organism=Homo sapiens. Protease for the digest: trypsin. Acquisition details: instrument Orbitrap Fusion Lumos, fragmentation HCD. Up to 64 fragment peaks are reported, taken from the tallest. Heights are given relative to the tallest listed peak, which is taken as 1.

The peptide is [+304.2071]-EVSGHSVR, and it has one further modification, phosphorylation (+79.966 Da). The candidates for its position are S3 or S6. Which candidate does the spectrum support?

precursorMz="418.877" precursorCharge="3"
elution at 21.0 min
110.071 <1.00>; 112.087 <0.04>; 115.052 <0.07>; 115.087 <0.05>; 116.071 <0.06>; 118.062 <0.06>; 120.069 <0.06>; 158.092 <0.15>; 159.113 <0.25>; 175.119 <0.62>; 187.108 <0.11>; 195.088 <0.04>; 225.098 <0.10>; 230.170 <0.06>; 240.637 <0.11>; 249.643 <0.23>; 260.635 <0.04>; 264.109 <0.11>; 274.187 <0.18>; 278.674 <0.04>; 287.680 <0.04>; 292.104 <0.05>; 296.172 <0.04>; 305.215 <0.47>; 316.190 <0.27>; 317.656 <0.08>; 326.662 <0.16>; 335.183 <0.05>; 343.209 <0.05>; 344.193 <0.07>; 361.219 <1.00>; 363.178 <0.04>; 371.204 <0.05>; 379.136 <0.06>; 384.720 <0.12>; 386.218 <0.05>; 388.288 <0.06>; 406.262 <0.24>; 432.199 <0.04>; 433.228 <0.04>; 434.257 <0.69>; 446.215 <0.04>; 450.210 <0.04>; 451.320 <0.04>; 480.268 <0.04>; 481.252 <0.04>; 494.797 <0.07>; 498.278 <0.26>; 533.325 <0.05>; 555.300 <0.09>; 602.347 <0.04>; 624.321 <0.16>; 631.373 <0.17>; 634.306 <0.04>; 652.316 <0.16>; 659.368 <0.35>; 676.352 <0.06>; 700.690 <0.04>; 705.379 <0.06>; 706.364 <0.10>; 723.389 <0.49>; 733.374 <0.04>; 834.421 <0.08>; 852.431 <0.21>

The modification sits at S3, so the peptide is [+304.2071]-EVS[+79.9663]GHSVR. ion(s): y(4)^2+ at 249.643, y(3) at 361.219 and y(4) at 498.278 | fits: S3 | does not fit: S6.

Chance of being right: 0.99
Peak identities: {"361.219": "y(3)", "110.071": "imm H", "434.257": "b(1)", "175.119": "y(1)", "723.389": "y(7)-98", "305.215": "tag ion", "659.368": "b(4)-98", "498.278": "y(4)", "159.113": "internal SV-28", "406.262": "a(1)", "249.643": "y(4)^2+", "274.187": "y(2)", "624.321": "y(6)-98", "158.092": "y(1)-17", "187.108": "internal SV", "240.637": "y(4)-18^2+", "225.098": "internal HS", "555.300": "y(5)", "344.193": "y(3)-17", "533.325": "b(2)", "386.218": "p-98^3+", "343.209": "y(3)-18", "112.087": "imm R-17", "481.252": "y(4)-17", "195.088": "internal GH", "480.268": "y(4)-18", "602.347": "b(3)-98"}